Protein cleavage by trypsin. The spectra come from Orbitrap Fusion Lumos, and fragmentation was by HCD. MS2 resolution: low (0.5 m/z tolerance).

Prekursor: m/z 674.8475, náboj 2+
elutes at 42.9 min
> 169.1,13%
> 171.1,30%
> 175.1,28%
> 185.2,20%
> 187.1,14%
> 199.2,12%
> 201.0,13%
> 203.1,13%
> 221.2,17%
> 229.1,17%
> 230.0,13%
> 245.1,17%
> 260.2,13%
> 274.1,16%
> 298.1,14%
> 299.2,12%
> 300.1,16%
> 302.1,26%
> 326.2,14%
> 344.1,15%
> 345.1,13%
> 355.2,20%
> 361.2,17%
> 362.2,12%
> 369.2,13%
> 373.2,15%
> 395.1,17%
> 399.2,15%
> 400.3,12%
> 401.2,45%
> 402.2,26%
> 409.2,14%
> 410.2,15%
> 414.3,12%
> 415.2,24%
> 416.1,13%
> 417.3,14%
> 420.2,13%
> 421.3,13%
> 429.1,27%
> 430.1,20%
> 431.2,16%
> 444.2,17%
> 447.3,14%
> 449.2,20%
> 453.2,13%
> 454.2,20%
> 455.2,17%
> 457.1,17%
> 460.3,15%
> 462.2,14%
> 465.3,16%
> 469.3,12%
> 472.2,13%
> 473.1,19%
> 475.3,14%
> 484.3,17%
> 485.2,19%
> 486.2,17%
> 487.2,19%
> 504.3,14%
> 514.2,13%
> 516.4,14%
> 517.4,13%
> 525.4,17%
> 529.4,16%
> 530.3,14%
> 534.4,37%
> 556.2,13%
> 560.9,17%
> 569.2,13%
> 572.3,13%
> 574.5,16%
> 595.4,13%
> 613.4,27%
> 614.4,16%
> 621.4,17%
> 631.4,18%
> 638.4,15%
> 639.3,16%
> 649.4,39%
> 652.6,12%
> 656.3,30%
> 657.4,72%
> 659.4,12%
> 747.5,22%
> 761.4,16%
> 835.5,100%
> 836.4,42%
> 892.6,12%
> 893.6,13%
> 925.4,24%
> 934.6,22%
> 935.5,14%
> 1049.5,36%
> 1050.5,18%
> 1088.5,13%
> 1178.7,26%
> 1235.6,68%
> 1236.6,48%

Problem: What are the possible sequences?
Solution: IGEDVWDIFVR
Estimated confidence: 99%

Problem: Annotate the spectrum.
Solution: y_1 at 175.1; y_2 at 274.1; y_3 at 421.3; y_4 at 534.4; y_5 at 649.4; y_6 at 835.5; y_7 at 934.6; y_8 at 1049.5; y_8²⁺ at 525.4; y_9 at 1178.7; y_10 at 1235.6; b_2 at 171.1; b_3 at 300.1; b_4 at 415.2; b_5 at 514.2; y_5-H2O at 631.4; y_6 isotope at 836.4; y_7 isotope at 935.5; y_8 isotope at 1050.5; y_10 isotope at 1236.6

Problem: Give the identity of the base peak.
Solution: m/z 835.5 is labelled y_6, which refers to the last 6 residues (WDIFVR), charge 1+.

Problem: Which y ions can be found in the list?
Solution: y1, y2, y3, y4, y5, y6, y7, y8, y9 and y10.

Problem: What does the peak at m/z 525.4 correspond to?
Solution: The m/z 525.4 peak is y_8²⁺, meaning the last 8 residues (DVWDIFVR), charge 2+.